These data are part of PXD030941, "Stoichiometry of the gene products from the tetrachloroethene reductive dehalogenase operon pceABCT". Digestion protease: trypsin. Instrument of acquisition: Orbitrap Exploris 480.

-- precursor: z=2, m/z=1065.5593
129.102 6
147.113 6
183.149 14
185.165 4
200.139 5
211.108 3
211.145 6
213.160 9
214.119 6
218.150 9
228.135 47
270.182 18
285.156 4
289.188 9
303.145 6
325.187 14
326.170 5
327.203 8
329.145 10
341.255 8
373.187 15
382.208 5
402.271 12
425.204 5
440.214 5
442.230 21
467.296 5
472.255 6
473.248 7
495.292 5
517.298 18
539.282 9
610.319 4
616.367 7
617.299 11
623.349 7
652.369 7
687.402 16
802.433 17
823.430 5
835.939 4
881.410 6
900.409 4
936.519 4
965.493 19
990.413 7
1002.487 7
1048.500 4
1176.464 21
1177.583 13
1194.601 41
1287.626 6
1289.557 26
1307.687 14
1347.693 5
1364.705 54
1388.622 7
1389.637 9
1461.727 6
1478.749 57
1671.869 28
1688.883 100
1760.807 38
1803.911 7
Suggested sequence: INVDPINGLQTYDAVDLAAK, 99%
Modified residues: none
Theoretical neutral mass: 2129.1004 Da
Precursor mass error: +1.7 ppm
Intensity explained: 73%
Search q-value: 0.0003
Annotated peaks: 147.113 -> y1 +K; 218.150 -> y2 +A; 289.188 -> y3 +A; 402.271 -> y4 +L; 517.298 -> y5 +D; 616.367 -> y6 +V; 687.402 -> y7 +A; 802.433 -> y8 +D; 965.493 -> y9 +Y; 1194.601 -> y11 +QT; 1307.687 -> y12 +L; 1364.705 -> y13 +G; 1478.749 -> y14 +N; 1688.883 -> y16 +PI; 1803.911 -> y17 +D; 228.135 -> b2 +IN; 327.203 -> b3 +V; 442.230 -> b4 +D; 539.282 -> b5 +P; 652.369 -> b6 +I; 823.430 -> b8 +NG; 936.519 -> b9 +L; 129.102 -> y1-H2O; 1177.583 -> y11-NH3; 1461.727 -> y14-NH3; 1671.869 -> y16-NH3; 835.939 -> y16-H2O^2; 211.108 -> b2-NH3; 425.204 -> b4-NH3; 200.139 -> a2; 183.149 -> int. PI-CO; 211.145 -> int. PI; 214.119 -> int. NV; 285.156 -> int. ING; 325.187 -> int. PIN; 326.170 -> int. DPI; 329.145 -> int. NVD; 382.208 -> int. PING; 440.214 -> int. DPIN; 495.292 -> int. PINGL; 623.349 -> int. PINGLQ